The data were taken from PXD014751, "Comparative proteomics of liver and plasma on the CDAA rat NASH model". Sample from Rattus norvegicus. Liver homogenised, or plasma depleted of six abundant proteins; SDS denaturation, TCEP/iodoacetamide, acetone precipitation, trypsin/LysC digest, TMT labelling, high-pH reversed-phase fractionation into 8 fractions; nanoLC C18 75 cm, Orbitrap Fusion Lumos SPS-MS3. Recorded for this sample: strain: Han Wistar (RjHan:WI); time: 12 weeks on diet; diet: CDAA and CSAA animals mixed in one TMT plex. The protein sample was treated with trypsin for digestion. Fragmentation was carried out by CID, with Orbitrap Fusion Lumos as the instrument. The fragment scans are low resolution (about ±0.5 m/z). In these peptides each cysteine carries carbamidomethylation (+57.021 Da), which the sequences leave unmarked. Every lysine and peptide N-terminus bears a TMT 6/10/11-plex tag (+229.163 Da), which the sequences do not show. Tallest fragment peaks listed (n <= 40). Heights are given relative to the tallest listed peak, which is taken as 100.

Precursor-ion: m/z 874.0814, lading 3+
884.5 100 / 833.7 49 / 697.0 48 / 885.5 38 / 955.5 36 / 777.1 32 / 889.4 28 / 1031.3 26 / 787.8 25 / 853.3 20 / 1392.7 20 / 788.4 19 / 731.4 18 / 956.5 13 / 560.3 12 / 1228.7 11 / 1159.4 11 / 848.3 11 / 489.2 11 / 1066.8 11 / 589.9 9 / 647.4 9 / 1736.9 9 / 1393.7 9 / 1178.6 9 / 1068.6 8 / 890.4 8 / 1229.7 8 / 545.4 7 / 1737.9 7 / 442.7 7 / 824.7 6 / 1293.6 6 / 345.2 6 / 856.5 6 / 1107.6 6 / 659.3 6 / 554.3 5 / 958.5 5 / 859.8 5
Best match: CVGDEVSMADVCLAPQVANAER
Confidence: almost certain
PTMs: only the fixed ones
Monoisotopic mass: 2619.2294 Da
Precursor mass error: -2.7 ppm
Explained intensity: 83%
Cleavages seen: 12 of 21
Protein's organism: Rattus norvegicus
Ions assigned:
884.5 100 <y8> / 833.7 49 <b13++> / 697.0 48 <b11++> / 885.5 38 <y8 13C> / 955.5 36 <y9> / 777.1 32 <b12++> / 889.4 28 <b6> / 1031.3 26 <b17++> / 787.8 25 <unknown> / 853.3 20 <unknown> / 1392.7 20 <b11> / 788.4 19 <unknown> / 731.4 18 <unknown> / 956.5 13 <y9 13C> / 560.3 12 <y5> / 1228.7 11 <y11> / 1159.4 11 <b20++> / 848.3 11 <unknown> / 489.2 11 <y4> / 1066.8 11 <y20++ or b18++> / 589.9 9 <b9++> / 647.4 9 <b10++> / 1736.9 9 <b14> / 1393.7 9 <b11 13C> / 1178.6 9 <b9> / 1068.6 8 <y10> / 890.4 8 <b6 13C> / 1229.7 8 <y11 13C> / 545.4 7 <unknown> / 1737.9 7 <b14 13C> / 442.7 7 <y8++> / 824.7 6 <b13-H2O++> / 1293.6 6 <b10> / 345.2 6 <unknown> / 856.5 6 <unknown> / 1107.6 6 <b8> / 659.3 6 <y6> / 554.3 5 <b8++> / 958.5 5 <b7-H2O> / 859.8 5 <b14-H2O++>